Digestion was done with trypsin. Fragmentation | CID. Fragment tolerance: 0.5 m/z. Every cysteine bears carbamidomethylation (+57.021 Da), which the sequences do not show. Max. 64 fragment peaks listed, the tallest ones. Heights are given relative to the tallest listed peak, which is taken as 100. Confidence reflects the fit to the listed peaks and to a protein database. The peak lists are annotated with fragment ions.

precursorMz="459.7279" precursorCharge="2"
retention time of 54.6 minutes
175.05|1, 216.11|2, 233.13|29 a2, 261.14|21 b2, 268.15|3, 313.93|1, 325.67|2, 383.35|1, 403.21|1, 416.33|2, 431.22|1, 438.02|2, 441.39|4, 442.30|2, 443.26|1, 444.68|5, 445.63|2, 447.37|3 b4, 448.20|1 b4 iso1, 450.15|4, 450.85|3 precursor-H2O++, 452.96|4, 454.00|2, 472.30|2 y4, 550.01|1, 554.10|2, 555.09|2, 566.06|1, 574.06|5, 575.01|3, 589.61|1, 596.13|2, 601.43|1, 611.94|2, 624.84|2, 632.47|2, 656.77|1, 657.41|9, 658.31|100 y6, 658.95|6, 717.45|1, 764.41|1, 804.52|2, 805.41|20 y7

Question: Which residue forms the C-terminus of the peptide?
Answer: Lysine, symbol K.

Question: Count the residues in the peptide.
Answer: It has 8 residues.

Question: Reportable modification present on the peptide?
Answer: Yes, the peptide is modified: a heavy SILAC label on K8.

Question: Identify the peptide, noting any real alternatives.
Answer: IFGEMADK[Label:13C(6)15N(2)]
Match probability: 99%
Competing matches: none

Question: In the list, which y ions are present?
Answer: y4, y6 and y7.

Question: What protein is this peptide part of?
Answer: Isoleucine--tRNA ligase (ileS, A6QG93), residues 166 to 173.

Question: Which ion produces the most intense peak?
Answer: The signal at m/z 658.31 corresponds to y6, namely the last 6 residues (GEMADK), charge 1+.

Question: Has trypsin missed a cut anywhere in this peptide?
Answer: There are none.